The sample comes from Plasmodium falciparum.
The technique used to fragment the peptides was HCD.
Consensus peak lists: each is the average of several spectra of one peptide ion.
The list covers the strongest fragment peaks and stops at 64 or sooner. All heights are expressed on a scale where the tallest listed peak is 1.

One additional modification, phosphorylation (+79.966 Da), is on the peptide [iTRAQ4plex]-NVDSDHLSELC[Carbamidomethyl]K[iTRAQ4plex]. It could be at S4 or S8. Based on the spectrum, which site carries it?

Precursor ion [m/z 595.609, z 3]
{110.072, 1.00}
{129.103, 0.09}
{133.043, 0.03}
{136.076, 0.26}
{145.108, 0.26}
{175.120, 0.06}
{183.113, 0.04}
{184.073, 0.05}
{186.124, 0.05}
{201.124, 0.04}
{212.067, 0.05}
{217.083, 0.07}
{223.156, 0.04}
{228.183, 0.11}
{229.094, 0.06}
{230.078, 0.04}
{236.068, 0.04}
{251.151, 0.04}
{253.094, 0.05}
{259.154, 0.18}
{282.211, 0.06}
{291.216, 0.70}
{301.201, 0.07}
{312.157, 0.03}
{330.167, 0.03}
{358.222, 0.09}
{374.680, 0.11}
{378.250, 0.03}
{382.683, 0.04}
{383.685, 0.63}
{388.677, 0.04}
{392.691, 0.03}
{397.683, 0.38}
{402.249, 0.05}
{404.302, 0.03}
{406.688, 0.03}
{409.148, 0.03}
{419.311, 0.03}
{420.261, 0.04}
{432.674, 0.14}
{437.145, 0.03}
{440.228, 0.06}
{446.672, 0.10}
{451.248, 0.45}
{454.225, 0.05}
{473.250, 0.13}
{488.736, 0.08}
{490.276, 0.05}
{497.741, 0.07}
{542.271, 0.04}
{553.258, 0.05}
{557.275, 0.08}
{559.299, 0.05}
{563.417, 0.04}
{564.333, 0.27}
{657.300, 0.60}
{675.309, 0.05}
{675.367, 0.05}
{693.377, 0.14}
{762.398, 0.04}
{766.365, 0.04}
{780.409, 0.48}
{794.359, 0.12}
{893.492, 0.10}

The location is S4: [iTRAQ4plex]-NVDS[Phospho]DHLSELC[Carbamidomethyl]K[iTRAQ4plex]. Looking at b6(2+) at 446.672, y5 at 780.409 and y6 at 893.492, the match is with S4, not with S8.

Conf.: 0.99
Fragment assignments: 291.216: y1 +K[iTRAQ4plex] | 451.248: y2 +C[Carbamidomethyl] | 564.333: y3 +L | 693.377: y4 +E | 780.409: y5 +S | 893.492: y6 +L | 259.154: b1 +[iTRAQ4plex]-N | 358.222: b2 +V | 473.250: b3 +D | 446.672: b6(2+) +S[Phospho]DH | 675.367: y4-18 | 762.398: y5-18 | 542.271: b4-98 | 657.300: b5-98 | 794.359: b6-98 | 397.683: b6-98(2+) | 454.225: b7-98(2+) | 497.741: b8-98(2+) | 183.113: int(LS-18) | 201.124: int(LS) | 217.083: int(SE) | 223.156: int(HL-28) | 251.151: int(HL) | 253.094: int(DH) | 312.157: int(LSE-18) | 330.167: int(LSE) | 110.072: imm(H) | 133.043: imm(C(cam)) | 145.108: intact tag